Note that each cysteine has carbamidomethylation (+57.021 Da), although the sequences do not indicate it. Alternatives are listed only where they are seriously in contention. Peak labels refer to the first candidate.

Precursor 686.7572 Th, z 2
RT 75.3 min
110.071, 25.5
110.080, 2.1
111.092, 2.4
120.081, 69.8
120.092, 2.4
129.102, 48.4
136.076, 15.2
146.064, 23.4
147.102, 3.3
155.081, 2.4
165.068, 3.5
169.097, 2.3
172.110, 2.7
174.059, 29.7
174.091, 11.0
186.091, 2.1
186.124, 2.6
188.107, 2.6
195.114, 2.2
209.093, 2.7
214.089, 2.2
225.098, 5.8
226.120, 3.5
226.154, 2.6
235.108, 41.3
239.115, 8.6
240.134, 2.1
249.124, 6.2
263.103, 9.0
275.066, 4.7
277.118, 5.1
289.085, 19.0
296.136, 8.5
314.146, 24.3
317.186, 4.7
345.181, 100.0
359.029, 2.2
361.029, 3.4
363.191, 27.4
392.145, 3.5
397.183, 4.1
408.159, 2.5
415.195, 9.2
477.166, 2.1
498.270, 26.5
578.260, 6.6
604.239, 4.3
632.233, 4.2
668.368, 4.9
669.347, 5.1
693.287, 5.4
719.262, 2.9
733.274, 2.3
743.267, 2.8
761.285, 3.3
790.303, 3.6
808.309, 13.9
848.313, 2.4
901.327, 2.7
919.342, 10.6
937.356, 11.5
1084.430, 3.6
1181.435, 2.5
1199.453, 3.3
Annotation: 110.071 = Imm-H, 120.081 = Imm-F, 136.076 = Imm-Y, 146.064 = a1, 174.059 = b1, 225.098 = int. HS, 235.108 = int. DF-CO, 239.115 = int. TH, 249.124 = int. FE-CO, 263.103 = int. DF, 277.118 = int. FE, 289.085 = b2, 296.136 = y3-H2O, 314.146 = y3, 392.145 = int. DFE, 397.183 = y4-H2O, 408.159 = a3, 415.195 = y4, 578.260 = y5, 693.287 = y6, 790.303 = y7-H2O, 808.309 = y7, 919.342 = y8-H2O, 937.356 = y8, 1084.430 = y9, 1181.435 = y10-H2O, 1199.453 = y10
Candidate: [Acetyl]-MDFEDDYTHSA
Confidence: 0.99
Molecular formula: C58H77N13O24S | Mass error: +5.3 ppm | Explained intensity: 55% | Bonds covered: 8 of 10 | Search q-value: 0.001 | Protein: DBIRD complex subunit ZNF326 (ZNF326, Q5BKZ1) | Taxon: Homo sapiens | Order not shown by the fragments: H9-A11

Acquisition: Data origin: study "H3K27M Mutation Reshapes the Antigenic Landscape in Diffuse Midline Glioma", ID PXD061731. The sample derives from Homo sapiens. Recorded for this sample: strain: BT245; material: cells; genotype: H3K27M knockout (mutant H3F3A allele disrupted); health: diffuse midline glioma, H3K27-altered; treatment: untreated; medium: tumour stem medium; extract: HLA class I immunoprecipitation (W6/32). The peptides were measured without protease digestion. Instrument: Orbitrap Exploris 480; fragmentation: HCD.